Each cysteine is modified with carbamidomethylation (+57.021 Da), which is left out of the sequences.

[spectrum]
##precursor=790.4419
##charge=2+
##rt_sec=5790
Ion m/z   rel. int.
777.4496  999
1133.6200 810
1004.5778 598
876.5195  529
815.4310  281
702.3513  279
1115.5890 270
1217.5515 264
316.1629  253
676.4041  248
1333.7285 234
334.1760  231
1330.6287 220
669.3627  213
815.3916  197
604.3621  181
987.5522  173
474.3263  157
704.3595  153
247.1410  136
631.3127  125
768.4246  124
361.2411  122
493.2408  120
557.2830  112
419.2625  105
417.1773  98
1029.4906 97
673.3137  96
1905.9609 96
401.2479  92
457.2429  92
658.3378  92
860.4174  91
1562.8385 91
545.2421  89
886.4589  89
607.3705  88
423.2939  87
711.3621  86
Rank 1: VFSIEQVTAMLLTK [near certain, 99%]
PTMs: none
Theoretical neutral mass: 1578.8691 Da
Mass error: +0.1 ppm
Intensity explained: 56%
Bond coverage: 9 of 13
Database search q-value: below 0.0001
Precursor neutral mass: 1578.869 Da
Annotation:
* 777.4496 = y7
* 1133.6200 = y10
* 1004.5778 = y9
* 876.5195 = y8
* 316.1629 = b3-H2O
* 676.4041 = y6
* 1333.7285 = y12
* 334.1760 = b3
* 987.5522 = y9-NH3
* 474.3263 = y4
* 704.3595 = b6
* 247.1410 = b2
* 361.2411 = y3
* 886.4589 = b8-H2O

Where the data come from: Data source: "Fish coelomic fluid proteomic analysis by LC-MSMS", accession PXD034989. Proteolysis was carried out with trypsin. MS/MS acquired on timsTOF Pro.